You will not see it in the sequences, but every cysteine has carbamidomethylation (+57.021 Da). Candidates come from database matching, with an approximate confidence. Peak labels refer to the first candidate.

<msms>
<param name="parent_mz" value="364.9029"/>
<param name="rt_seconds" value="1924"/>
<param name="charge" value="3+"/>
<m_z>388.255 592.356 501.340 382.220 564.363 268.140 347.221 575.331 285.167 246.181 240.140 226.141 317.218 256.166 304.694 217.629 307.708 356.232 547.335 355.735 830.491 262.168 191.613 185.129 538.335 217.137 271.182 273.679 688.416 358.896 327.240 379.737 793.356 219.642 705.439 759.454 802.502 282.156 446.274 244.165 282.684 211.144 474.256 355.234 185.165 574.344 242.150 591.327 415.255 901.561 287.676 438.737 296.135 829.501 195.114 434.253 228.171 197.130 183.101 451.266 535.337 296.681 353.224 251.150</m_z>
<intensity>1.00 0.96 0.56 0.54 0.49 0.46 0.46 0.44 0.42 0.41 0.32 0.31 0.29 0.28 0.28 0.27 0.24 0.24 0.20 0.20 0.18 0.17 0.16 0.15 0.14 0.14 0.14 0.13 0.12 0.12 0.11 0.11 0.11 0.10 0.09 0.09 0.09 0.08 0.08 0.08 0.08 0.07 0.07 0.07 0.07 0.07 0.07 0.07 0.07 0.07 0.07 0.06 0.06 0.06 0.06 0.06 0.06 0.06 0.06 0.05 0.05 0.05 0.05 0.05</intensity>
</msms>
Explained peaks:
246.181: y2
317.218: y3
388.255: y4
501.340: y5
285.167: b2
382.220: b3
191.613: b3^2
240.140: b4^2
592.356: b5
296.681: b5^2
705.439: b6
353.224: b6^2
228.171: y2-18
268.140: b2-17
183.101: b3-17^2
574.344: b5-18
575.331: b5-17
287.676: b5-18^2
688.416: b6-17
759.454: b7-17
379.737: b7-18^2
829.501: b8-18
830.491: b8-17
415.255: b8-18^2
564.363: a5
358.896: parent-18^3
185.129: int. IA
195.114: int. PP
211.144: int. PL
242.150: int. AAV
256.166: int. IAA
355.234: int. IAAV
Plausible peptides:
* QRPPLIAAVK [high]
Mods: none
Formula: C50H89N15O12
Precursor mass error: +4.9 ppm
From protein: H/ACA ribonucleoprotein complex subunit DKC1 (DKC1, O60832)
Observed mass: 1091.687 Da
Stretches of unproven order: Q1-R2, V9-K10

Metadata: The sample comes from Homo sapiens. Recorded for this sample: run type: fraction series; material: cell lysate tryptic digest; method: 2D SCX-RP UHPLC-MS/MS, short gradients; fraction: SCX 500 mM salt step. The data were collected using HCD fragmentation.